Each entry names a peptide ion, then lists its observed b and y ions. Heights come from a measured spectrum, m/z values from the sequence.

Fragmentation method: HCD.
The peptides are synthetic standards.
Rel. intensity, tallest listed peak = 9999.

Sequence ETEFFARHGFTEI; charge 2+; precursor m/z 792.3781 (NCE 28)
231.098:2759 b2
360.140:1034 b3
362.192:2413 y3
611.786:3103 b10²⁺
612.812:2241 y10²⁺
662.309:3276 b11²⁺
677.333:2932 y11²⁺
703.341:2069 y6
726.831:9999 b12²⁺
727.857:1897 y12²⁺
859.442:2241 y7
881.415:1723 b7
930.479:1897 y8
1018.474:2069 b8
1077.548:3620 y9
1222.564:2069 b10
1224.616:2069 y10
1353.659:1723 y11

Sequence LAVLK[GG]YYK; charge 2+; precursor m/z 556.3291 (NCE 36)
147.113:2700 y1
185.128:9999 b2
284.197:2400 b3
310.176:3100 y2
397.281:200 b4
414.734:400 y5²⁺
473.239:6401 y3
639.419:100 b5
715.377:7597 y4
828.461:6801 y5
927.530:4699 y6
998.567:3501 y7

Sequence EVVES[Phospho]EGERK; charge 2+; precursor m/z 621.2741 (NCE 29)
147.113:1200 y1
229.118:9999 b2
303.214:1300 y2
328.187:1600 b3
489.278:2400 y4
507.219:4799 y8²⁺
556.753:1400 y9²⁺
618.321:1999 y5
785.319:3300 y6
914.362:2199 y7
1013.430:2500 y8

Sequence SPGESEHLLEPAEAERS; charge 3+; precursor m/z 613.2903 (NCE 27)
185.092:1400 b2
242.114:500 b3
262.151:300 y2
331.659:100 y6²⁺
362.648:1600 b7²⁺
371.156:600 b4
380.185:8398 y7²⁺
391.194:400 y3
419.190:2500 b8²⁺
444.707:200 y8²⁺
462.231:1899 y4
475.733:1999 b9²⁺
501.249:100 y9²⁺
540.254:3999 b10²⁺
588.780:500 b11²⁺
591.273:2199 y5
624.299:200 b12²⁺
626.320:700 y11²⁺
662.310:2300 y6
724.290:1700 b7
734.357:500 y13²⁺
759.363:9999 y7
798.879:400 y14²⁺
827.389:3501 y15²⁺
837.374:1000 b8
875.916:400 y16²⁺
888.406:2400 y8
950.458:800 b9
1001.490:1400 y9
1079.500:2400 b10
1114.574:300 y10

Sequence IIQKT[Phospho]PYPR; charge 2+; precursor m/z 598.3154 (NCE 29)
175.119:800 y1
227.175:2500 b2
272.172:4299 y2
355.234:2500 b3
421.202:600 y6²⁺
483.329:600 b4
485.231:2199 y7²⁺
532.288:9999 y4
541.773:3501 y8²⁺
713.302:1200 y5
841.397:2700 y6
924.459:500 b7
969.455:1500 y7

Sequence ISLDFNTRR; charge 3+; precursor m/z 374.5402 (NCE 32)
175.119:3000 y1
201.123:2300 b2
216.638:100 y3²⁺
273.659:400 y4²⁺
331.220:100 y2
347.193:9999 y5²⁺
404.707:1899 y6²⁺
432.268:200 y3
461.249:3000 y7²⁺
504.765:9901 y8²⁺
546.311:300 y4
693.379:300 y5
791.393:2400 b7
808.406:300 y6

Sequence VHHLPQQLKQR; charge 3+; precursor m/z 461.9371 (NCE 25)
175.119:115 y1
237.135:4367 b2
303.178:230 y2
356.698:230 b6²⁺
374.194:804 b3
420.727:345 b7²⁺
431.272:575 y3
449.267:2069 y7²⁺
477.269:115 b8²⁺
487.278:345 b4
505.809:2298 y8²⁺
544.357:460 y4
574.338:9999 y9²⁺
642.868:230 y10²⁺
672.415:345 y5
897.526:2298 y7